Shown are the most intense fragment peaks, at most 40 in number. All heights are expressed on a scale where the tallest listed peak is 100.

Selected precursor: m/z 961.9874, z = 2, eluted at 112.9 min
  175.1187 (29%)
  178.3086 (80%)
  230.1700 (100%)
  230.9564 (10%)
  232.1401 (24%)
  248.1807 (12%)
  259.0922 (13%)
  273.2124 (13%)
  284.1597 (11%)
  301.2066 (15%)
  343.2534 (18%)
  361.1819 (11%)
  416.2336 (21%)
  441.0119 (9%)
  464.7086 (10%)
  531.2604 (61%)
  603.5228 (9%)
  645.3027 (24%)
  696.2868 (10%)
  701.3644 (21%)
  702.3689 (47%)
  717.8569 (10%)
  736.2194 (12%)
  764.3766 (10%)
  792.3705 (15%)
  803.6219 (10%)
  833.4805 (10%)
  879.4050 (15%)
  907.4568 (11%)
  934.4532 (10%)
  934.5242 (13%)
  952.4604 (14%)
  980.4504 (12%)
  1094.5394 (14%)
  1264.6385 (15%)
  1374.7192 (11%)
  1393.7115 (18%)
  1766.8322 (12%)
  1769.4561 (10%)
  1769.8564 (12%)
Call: [+229.1629]-ADDNFSTIVAAVEEGR (99%)
Chemical formula: C79[13C]4H132N21[15N]O30
Calculated mass: 1921.9584 Da
Share of listed intensity explained: 47%
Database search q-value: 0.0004
Precursor neutral mass: 1921.960 Da
Cleavage: one end was not made by the enzyme
Marked peaks:
  175.1187 (29%) [y1]
  178.3086 (80%) [none]
  230.1700 (100%) [tag ion]
  230.9564 (10%) [none]
  232.1401 (24%) [y2]
  248.1807 (12%) [none]
  259.0922 (13%) [none]
  273.2124 (13%) [a1]
  284.1597 (11%) [none]
  301.2066 (15%) [b1]
  343.2534 (18%) [none]
  361.1819 (11%) [y3]
  416.2336 (21%) [b2]
  441.0119 (9%) [none]
  464.7086 (10%) [none]
  531.2604 (61%) [b3]
  603.5228 (9%) [none]
  645.3027 (24%) [b4]
  696.2868 (10%) [none]
  701.3644 (21%) [none]
  702.3689 (47%) [none]
  717.8569 (10%) [none]
  736.2194 (12%) [none]
  764.3766 (10%) [a5]
  792.3705 (15%) [b5]
  803.6219 (10%) [none]
  833.4805 (10%) [none]
  879.4050 (15%) [b6]
  907.4568 (11%) [none]
  934.4532 (10%) [none]
  934.5242 (13%) [none]
  952.4604 (14%) [a7]
  980.4504 (12%) [b7]
  1094.5394 (14%) [none]
  1264.6385 (15%) [none]
  1374.7192 (11%) [none]
  1393.7115 (18%) [none]
  1766.8322 (12%) [none]
  1769.4561 (10%) [none]
  1769.8564 (12%) [none]

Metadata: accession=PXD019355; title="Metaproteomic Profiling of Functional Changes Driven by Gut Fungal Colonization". The sample was prepared from Mus musculus. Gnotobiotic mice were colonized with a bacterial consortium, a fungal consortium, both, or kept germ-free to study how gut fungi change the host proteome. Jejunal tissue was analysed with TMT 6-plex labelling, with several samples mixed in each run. The protease used was trypsin. Instrument and fragmentation method: Orbitrap Fusion Lumos, HCD.